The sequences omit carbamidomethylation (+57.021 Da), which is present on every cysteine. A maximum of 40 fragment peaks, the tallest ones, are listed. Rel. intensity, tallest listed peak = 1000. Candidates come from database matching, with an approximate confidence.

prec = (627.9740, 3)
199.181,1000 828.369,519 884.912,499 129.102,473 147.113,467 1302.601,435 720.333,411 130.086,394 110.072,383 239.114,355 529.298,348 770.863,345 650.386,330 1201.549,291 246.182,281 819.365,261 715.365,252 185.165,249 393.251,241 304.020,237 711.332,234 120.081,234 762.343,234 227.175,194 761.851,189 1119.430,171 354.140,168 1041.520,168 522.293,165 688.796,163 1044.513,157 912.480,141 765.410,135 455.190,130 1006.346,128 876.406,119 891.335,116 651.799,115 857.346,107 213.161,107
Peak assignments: 147.113 = y1 +K | 246.182 = y2 +V | 393.251 = y3 +F | 522.293 = y4 +E | 650.386 = y5 +K | 765.410 = y6 +D | 912.480 = y7 +F | 1041.520 = y8 +E | 1201.549 = y9 +C | 1302.601 = y10 +T | 651.799 = y10²⁺ | 720.333 = y11²⁺ +H | 770.863 = y12²⁺ +T | 828.369 = y13²⁺ +D | 884.912 = y14²⁺ +L | 227.175 = b2 +IL | 129.102 = y1-H2O | 130.086 = y1-NH3 | 711.332 = y11-H2O²⁺ | 761.851 = y12-H2O²⁺ | 762.343 = y12-NH3²⁺ | 819.365 = y13-H2O²⁺ | 876.406 = y14-NH3²⁺ | 199.181 = a2 | 239.114 = internal TH | 354.140 = internal DTH | 455.190 = internal DTHT | 110.072 = immonium H | 120.081 = immonium F
Best candidate: ILDTHTCEFDKEFVK - 99%
Molecular formula: C84H128N20O27S
Theoretical neutral mass: 1880.8979 Da
Explained intensity: 81%
Protein: Histidinol dehydrogenase (hisD, A0AAI8QGV1)
Neutral mass: 1880.900 Da

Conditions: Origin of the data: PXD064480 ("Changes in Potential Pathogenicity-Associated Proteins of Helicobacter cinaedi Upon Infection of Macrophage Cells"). Taxon: Helicobacter cinaedi CCUG 18818 = ATCC BAA-847. Cleaved with trypsin. Acquisition was done on Q Exactive HF.